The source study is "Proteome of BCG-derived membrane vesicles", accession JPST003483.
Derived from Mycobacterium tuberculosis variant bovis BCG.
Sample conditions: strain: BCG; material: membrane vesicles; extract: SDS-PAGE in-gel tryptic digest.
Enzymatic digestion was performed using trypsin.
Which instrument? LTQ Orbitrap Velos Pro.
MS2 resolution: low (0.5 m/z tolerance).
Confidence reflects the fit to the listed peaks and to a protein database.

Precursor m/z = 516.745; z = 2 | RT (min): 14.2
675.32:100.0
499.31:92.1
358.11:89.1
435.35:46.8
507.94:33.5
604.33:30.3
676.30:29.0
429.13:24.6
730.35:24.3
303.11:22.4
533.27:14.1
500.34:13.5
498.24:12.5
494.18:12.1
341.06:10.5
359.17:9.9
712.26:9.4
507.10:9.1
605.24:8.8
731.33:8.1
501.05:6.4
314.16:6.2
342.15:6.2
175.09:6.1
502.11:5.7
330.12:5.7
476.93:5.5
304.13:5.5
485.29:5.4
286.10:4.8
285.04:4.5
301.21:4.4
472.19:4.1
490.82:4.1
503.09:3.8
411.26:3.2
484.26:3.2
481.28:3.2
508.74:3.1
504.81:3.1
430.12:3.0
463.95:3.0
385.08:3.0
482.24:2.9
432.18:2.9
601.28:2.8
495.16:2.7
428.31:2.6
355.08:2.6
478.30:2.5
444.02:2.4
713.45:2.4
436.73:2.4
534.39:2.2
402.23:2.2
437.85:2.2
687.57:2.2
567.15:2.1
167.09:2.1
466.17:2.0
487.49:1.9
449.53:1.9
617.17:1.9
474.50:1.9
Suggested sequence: YH(+57.02)AATEQR
ID confidence: moderate
Alternatives: (+57.02)-YHAATEQR (very low)
The doubt is over which residue is modified.
Taxon: Mycobacterium tuberculosis
Identified fragments (first sequence):
- y1, 175.09
- y2, 303.11
- y3, 432.18
- y4, 533.27
- y5, 604.33
- y6, 675.32
- y7++, 435.35
- b2, 358.11
- b3, 429.13
- b5, 601.28
- b6, 730.35
- y2-NH3, 286.10
- b2-NH3, 341.06
- b6-H2O, 712.26
- a2, 330.12
- a4, 472.19
- precursor-H2O++, 507.94
- b2 13C, 359.17
- b3 13C, 430.12
- y4 13C, 534.39
- y5 13C, 605.24
- y6 13C, 676.30
- b6-H2O 13C, 713.45
- b6 13C, 731.33